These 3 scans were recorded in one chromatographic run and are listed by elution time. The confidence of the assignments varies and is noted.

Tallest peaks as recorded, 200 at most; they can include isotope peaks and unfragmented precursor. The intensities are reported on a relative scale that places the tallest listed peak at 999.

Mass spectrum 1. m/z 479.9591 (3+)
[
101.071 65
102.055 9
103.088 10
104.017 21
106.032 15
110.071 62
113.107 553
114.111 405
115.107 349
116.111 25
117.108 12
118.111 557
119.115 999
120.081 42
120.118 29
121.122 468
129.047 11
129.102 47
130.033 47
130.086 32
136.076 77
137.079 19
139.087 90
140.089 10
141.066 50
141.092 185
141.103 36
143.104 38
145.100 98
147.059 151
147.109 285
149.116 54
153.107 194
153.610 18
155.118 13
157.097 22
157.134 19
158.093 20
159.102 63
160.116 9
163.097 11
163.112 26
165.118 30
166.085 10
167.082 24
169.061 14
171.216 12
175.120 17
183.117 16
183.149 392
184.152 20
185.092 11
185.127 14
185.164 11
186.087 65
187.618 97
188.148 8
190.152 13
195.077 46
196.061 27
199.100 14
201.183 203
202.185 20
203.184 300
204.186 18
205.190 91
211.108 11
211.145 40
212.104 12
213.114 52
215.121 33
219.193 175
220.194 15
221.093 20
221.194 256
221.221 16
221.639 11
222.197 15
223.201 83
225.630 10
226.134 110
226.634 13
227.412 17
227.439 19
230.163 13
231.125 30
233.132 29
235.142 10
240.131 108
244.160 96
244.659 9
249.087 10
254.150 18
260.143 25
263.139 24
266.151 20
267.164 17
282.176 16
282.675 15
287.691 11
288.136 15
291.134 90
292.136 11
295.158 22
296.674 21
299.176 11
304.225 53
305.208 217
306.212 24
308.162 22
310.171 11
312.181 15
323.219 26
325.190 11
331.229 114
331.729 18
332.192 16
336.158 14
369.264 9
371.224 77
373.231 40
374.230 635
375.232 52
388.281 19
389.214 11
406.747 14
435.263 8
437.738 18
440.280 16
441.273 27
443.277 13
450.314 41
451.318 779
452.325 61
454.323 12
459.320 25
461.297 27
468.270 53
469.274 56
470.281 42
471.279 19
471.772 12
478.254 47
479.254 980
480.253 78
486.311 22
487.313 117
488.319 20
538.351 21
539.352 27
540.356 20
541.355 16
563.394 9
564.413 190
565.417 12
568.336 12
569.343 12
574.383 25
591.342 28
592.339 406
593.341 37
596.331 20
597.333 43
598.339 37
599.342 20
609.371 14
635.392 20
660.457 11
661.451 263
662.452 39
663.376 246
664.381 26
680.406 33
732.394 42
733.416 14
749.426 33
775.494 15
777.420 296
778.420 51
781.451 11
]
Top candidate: (+304.21)-C(+71.04)IANPIK(+304.21)
How sure: low, 55%
Also possible: none of these - low, 45%
Precursor neutral mass: 1436.855 Da
Peak labels: y1 = 451.318 | y3 = 661.451 | y3^2+ = 331.229 | y4 = 775.494 | b2 = 592.339 | b3 = 663.376 | b4 = 777.420 | a4 = 749.426 | tag reporter = 113.107 | tag reporter = 114.111 | tag reporter = 115.107 | tag reporter = 116.111 | tag reporter = 117.108 | tag reporter = 118.111 | tag reporter = 119.115 | tag reporter = 120.118 | tag reporter = 121.122 | y3^2+ M+1 = 331.729 | y1 M+1 = 452.325 | b2 M+1 = 593.341 | y3 M+1 = 662.452 | b3 M+1 = 664.381 | b4 M+1 = 778.420

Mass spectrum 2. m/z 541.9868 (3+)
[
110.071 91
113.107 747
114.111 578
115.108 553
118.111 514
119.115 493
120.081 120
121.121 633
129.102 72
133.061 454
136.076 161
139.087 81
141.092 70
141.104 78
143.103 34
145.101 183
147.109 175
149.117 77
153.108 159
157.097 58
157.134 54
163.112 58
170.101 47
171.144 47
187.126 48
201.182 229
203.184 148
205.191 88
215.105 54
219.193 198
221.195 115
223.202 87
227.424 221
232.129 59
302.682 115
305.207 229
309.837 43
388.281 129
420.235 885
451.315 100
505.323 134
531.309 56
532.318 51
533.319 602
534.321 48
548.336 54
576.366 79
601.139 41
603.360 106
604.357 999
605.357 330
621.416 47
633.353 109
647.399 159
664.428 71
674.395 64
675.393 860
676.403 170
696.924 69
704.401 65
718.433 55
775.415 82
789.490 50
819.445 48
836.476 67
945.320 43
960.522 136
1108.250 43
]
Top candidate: (+304.21)-DLAALGDK(+304.21)VN
How sure: high, 99%
Mods: an iTRAQ 8-plex tag on the N-terminus and an iTRAQ 8-plex tag on K8
Elemental formula: C57[13C]14H122N18[15N]2O22
Explained intensity: 68%
Cleavages seen: 8 of 9
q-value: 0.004
Precursor neutral mass: 1622.939 Da
Peak labels: y1 = 133.061 | y2 = 232.129 | y3 = 664.428 | y5 = 836.476 | b1 = 420.235 | b2 = 533.319 | b3 = 604.357 | b4 = 675.393 | b7 = 960.522 | b8^2+ = 696.924 | y2-NH3 = 215.105 | y3-NH3 = 647.399 | y5-NH3 = 819.445 | a2 = 505.323 | a3 = 576.366 | internal DK(+304.21) = 548.336 | internal GDK(+304.21) = 605.357 | internal LGDK(+304.21) = 718.433 | tag reporter = 113.107 | tag reporter = 114.111 | tag reporter = 115.108 | tag reporter = 118.111 | tag reporter = 119.115 | tag reporter = 121.121 | b2 M+1 = 534.321 | b4 M+1 = 676.403

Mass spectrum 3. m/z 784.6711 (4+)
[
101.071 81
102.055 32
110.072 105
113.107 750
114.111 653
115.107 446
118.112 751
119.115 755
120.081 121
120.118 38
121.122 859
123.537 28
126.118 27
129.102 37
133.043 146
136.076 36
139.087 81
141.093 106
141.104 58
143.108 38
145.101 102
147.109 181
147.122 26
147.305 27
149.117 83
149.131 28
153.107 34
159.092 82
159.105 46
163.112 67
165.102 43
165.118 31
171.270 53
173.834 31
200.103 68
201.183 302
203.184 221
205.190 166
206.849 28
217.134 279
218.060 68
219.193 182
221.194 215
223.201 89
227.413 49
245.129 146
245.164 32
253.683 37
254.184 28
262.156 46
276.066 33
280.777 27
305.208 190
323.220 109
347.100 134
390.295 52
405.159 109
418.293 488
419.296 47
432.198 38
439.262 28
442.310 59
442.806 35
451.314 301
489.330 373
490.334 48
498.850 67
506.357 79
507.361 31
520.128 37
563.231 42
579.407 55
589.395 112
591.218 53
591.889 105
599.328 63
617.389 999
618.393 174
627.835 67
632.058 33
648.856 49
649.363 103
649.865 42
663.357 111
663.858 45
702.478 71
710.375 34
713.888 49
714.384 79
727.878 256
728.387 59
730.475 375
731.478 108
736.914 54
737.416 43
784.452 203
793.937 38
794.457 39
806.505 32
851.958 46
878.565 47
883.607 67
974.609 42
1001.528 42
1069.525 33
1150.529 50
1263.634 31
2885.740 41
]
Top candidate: (+304.21)-IAQIPFC(+57.02)GEIDC(+57.02)EDWIK(+304.21)K(+304.21) via the M+1 peak
How sure: high, 99%
Mods: an iTRAQ 8-plex tag on the N-terminus, carbamidomethylation on C7, carbamidomethylation on C12, an iTRAQ 8-plex tag on K17 and an iTRAQ 8-plex tag on K18
Elemental formula: C120[13C]21H224N33[15N]3O39S2
Explained intensity: 60%
Cleavages seen: 9 of 17
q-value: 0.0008
Source protein: Bifunctional glutamate/proline--tRNA ligase (EPRS1, A0A452FIH7)
Precursor neutral mass: 3134.655 Da (M+1 peak)
Peak labels: y1 = 451.314 | y2 = 883.607 | y2^2+ = 442.310 | y3^2+ = 498.850 | y4^2+ = 591.889 | y7^2+ = 793.937 | b1 = 418.293 | b2 = 489.330 | b3 = 617.389 | b4 = 730.475 | a1 = 390.295 | a3 = 589.395 | a4 = 702.478 | internal C(+57.02)GE = 347.100 | internal DC(+57.02)ED = 520.128 | internal PFC(+57.02)GE = 591.218 | Q immonium = 101.071 | E immonium = 102.055 | C(cam) immonium = 133.043 | W immonium = 159.092 | cleaved tag = 305.208 | tag reporter = 113.107 | tag reporter = 114.111 | tag reporter = 115.107 | tag reporter = 118.112 | tag reporter = 119.115 | tag reporter = 120.118 | tag reporter = 121.122 | b1 M+1 = 419.296 | b2 M+1 = 490.334 | b3 M+1 = 618.393 | b4 M+1 = 731.478

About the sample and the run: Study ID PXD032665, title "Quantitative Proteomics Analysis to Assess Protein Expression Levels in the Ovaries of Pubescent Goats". organism=Capra hircus. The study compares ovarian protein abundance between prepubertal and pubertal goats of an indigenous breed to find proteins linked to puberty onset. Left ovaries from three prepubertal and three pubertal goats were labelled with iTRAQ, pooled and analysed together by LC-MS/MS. Ovarian proteins extracted, trypsin digested, iTRAQ labelled and pooled; Easy-nLC 1200 C18 nano-LC (60 min gradient) coupled to Orbitrap Exploris 480, nano-ESI positive, data-dependent acquisition with HCD. Recorded for this sample: strain: Anhui white goat; material: ovary; itraq mix: prepubertal and pubertal ovaries. Peptides were produced with trypsin as the protease.